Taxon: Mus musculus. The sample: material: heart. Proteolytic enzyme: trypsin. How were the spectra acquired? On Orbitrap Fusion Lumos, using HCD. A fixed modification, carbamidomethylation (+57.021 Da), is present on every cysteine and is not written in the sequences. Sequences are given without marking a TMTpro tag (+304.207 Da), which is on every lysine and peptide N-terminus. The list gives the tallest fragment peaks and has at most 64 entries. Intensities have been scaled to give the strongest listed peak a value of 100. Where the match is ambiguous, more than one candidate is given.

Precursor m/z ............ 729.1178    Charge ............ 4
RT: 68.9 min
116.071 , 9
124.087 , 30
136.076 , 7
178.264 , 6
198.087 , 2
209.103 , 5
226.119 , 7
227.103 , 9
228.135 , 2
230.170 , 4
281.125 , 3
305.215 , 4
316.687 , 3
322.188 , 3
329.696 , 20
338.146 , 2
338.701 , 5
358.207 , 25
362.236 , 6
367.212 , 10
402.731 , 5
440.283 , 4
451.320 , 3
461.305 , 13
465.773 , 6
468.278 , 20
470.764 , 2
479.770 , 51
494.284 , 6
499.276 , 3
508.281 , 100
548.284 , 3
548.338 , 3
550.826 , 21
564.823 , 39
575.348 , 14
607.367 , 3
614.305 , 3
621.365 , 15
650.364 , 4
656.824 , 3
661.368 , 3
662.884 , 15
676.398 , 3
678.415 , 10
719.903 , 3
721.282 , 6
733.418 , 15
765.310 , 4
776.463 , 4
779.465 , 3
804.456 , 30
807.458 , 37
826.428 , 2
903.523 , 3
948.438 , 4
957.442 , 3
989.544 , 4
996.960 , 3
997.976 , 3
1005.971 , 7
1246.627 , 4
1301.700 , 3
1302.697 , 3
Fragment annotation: 116.071: y1 | 765.310: y7 | 656.824: y9^2+ | 1005.971: y15^2+ | 362.236: b1 | 461.305: b2 | 575.348: b3 | 676.398: b4 | 733.418: b5 | 804.456: b6 | 903.523: b7 | 226.119: y2-18 | 227.103: y2-17 | 996.960: y15-18^2+ | 776.463: a6 | 136.076: imm Y | 305.215: cleaved tag
Proposed peptide: GVNTGAVGSYIYDKDPEGTVQP, carrying a calcium ion in place of two protons (+37.947 Da) at an undetermined site - tentative
Neutral mass: 2912.442 Da